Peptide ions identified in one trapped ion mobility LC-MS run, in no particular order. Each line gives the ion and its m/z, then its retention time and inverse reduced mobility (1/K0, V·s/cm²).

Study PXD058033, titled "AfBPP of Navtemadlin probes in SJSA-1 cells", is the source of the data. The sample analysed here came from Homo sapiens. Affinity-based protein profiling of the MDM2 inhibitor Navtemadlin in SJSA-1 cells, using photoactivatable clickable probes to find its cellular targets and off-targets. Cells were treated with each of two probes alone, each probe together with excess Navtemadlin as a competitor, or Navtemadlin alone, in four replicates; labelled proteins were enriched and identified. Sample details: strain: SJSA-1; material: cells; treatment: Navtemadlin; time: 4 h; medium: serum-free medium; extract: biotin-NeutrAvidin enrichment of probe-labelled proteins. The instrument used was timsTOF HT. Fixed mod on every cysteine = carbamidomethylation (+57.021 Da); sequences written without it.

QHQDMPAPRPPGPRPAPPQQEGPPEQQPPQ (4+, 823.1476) RT 7.1 min; 1/K0 = 0.956
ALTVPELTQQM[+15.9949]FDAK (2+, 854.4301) RT 14.3 min; 1/K0 = 1.136
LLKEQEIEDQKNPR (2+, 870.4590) RT 5.1 min; 1/K0 = 1.143
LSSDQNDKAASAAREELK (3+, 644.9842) RT 5.4 min; 1/K0 = 0.955
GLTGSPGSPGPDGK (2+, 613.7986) RT 4.6 min; 1/K0 = 0.917